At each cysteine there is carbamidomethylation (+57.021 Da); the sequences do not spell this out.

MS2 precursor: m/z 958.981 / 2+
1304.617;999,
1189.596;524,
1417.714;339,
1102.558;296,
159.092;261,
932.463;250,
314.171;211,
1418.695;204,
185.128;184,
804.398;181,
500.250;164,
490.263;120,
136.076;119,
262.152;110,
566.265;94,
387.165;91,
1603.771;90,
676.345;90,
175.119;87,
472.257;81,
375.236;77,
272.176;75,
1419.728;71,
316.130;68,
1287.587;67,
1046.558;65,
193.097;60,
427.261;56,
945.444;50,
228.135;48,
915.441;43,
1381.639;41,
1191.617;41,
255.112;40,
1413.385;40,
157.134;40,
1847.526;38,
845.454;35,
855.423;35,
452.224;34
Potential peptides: {"LAEWLDSGLQQWDISR": 0.99}
Elemental formula: C86H129N23O27
Matched intensity: 79%
From protein: Methionine--tRNA ligase (metG, Q9HYC7)
Residues: 218-233
Protein's organism: Pseudomonas aeruginosa
Order taken from the database: L1-A2, G8-L9
Fragment ions: 175.119 -> y1, 262.152 -> y2, 375.236 -> y3, 490.263 -> y4, 676.345 -> y5, 804.398 -> y6, 932.463 -> y7, 1102.558 -> y9, 1189.596 -> y10, 1304.617 -> y11, 1417.714 -> y12, 1603.771 -> y13, 185.128 -> b2, 314.171 -> b3, 500.250 -> b4, 472.257 -> y4-H2O, 915.441 -> y7-NH3, 1287.587 -> y11-NH3, 157.134 -> a2, 316.130 -> EW internal, 387.165 -> AEW internal, 159.092 -> Imm-W

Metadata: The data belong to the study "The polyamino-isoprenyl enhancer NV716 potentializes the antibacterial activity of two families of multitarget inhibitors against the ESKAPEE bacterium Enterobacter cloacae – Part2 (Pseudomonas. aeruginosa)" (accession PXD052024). Organism: Pseudomonas aeruginosa BWHPSA046. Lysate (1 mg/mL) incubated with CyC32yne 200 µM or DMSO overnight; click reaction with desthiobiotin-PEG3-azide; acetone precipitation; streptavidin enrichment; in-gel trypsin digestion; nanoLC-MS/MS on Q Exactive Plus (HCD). Conditions of this sample: strain: PAO1; material: total cell lysate; extract: streptavidin enrichment of desthiobiotin-clicked proteins. Digestion of the proteins employed trypsin. Instrument for these spectra: Q Exactive Plus. Where isotope peaks gave a fragment's charge, it was converted to its singly charged m/z.